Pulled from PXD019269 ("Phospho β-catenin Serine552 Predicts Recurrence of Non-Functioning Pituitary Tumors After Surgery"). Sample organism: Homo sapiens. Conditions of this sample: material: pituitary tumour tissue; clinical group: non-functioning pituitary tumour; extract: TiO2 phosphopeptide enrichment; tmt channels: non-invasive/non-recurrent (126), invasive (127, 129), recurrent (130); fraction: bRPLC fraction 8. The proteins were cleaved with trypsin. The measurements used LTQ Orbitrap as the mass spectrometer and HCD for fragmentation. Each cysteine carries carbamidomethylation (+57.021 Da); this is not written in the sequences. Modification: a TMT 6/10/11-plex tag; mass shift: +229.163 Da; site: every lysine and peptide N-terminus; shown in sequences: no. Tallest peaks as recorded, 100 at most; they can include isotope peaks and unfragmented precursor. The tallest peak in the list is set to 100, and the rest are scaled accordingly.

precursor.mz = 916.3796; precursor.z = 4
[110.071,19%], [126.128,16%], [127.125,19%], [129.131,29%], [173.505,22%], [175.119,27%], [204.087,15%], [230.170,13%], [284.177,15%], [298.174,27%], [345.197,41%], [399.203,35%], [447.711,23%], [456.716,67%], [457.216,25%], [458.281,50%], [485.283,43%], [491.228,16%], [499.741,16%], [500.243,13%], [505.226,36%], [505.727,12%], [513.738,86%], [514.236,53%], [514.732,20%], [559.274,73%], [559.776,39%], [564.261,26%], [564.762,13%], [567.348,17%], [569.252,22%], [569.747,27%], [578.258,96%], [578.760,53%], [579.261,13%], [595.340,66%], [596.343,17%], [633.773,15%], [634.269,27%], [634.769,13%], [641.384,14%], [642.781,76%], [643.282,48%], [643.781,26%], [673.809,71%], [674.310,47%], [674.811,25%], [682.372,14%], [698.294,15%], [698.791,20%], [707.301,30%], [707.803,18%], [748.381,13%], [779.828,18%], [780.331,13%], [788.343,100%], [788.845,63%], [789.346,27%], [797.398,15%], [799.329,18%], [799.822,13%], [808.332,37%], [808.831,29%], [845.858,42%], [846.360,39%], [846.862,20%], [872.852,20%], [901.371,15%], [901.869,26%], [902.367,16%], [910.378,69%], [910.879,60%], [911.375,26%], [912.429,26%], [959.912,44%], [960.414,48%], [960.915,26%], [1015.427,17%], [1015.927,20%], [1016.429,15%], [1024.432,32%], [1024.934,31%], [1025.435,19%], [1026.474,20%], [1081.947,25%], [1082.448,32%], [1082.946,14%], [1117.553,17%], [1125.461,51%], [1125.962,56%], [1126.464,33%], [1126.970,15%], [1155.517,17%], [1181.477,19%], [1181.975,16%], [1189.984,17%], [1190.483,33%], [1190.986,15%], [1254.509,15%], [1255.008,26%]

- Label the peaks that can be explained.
  175.119 -> y1+ +R, 485.283 -> y4+ +PVN, 641.384 -> y5+ +R, 559.274 -> y9++, 673.809 -> y11++ +ND, 788.343 -> y13++ +ND, 845.858 -> y14++ +D, 910.378 -> y15++ +E, 959.912 -> y16++ +V, 1024.432 -> y17++ +E, 1081.947 -> y18++ +D, 1125.461 -> y19++ +S, 1189.984 -> y20++ +E, 1254.509 -> y21++ +E, 345.197 -> b1+ +D, 458.281 -> b2+ +L, 595.340 -> b3+ +H, 298.174 -> b3++, 682.372 -> b4+ +S, 797.398 -> b5+ +D, 399.203 -> b5++, 912.429 -> b6+ +D, 456.716 -> b6++, 1026.474 -> b7+ +N, 513.738 -> b7++, 1155.517 -> b8+ +E, 578.258 -> b8++, 642.781 -> b9++ +E, 707.301 -> b10++ +E, 808.332 -> b12++ +SD, 872.852 -> b13++ +E, 779.828 -> y13-NH3++, 901.371 -> y15-H2O++, 901.869 -> y15-NH3++, 1015.427 -> y17-H2O++, 1181.477 -> y20-NH3++, 447.711 -> b6-H2O++, 505.226 -> b7-NH3++, 569.252 -> b8-H2O++, 569.747 -> b8-NH3++, 633.773 -> b9-H2O++, 634.269 -> b9-NH3++, 698.294 -> b10-H2O++, 698.791 -> b10-NH3++, 799.329 -> b12-H2O++, 567.348 -> a3+, 110.071 -> immonium H, 230.170 -> cleaved tag, 126.128 -> tag reporter, 127.125 -> tag reporter, 129.131 -> tag reporter, 457.216 -> b6++ isotope, 505.727 -> b7-NH3++ isotope, 514.236 -> b7++ isotope, 559.776 -> y9++ isotope, 578.760 -> b8++ isotope, 579.261 -> b8++ 2nd isotope, 596.343 -> b3+ isotope, 634.769 -> b9-NH3++ isotope, 643.282 -> b9++ isotope, 643.781 -> b9++ 2nd isotope, 674.310 -> y11++ isotope, 674.811 -> y11++ 2nd isotope, 707.803 -> b10++ isotope, 780.331 -> y13-NH3++ isotope, 788.845 -> y13++ isotope, 789.346 -> y13++ 2nd isotope, 808.831 -> b12++ isotope, 846.360 -> y14++ isotope, 846.862 -> y14++ 2nd isotope, 902.367 -> y15-NH3++ isotope, 910.879 -> y15++ isotope, 911.375 -> y15++ 2nd isotope, 960.414 -> y16++ isotope, 960.915 -> y16++ 2nd isotope, 1015.927 -> y17-H2O++ isotope, 1016.429 -> y17-H2O++ 2nd isotope, 1024.934 -> y17++ isotope, 1025.435 -> y17++ 2nd isotope, 1082.448 -> y18++ isotope, 1082.946 -> y18++ 2nd isotope, 1125.962 -> y19++ isotope, 1126.464 -> y19++ 2nd isotope, 1126.970 -> y19++ 3rd isotope, 1181.975 -> y20-NH3++ isotope, 1190.483 -> y20++ isotope, 1190.986 -> y20++ 2nd isotope, 1255.008 -> y21++ isotope

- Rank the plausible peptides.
  - DLHSDDNEEESDEVEDNDNDSEMERPVNR	0.99

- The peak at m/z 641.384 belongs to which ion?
  Peak at m/z 641.384, assigned y5+: the last 5 residues (RPVNR), charge 1+.

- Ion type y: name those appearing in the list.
  y1, y4, y5, y9, y11, y13, y14, y15, y16, y17, y18, y19, y20 and y21.

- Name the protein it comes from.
  Protein AF-9 (MLLT3, P42568), residues 409 to 437.

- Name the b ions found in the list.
  b1, b2, b3, b4, b5, b6, b7, b8, b9, b10, b12 and b13.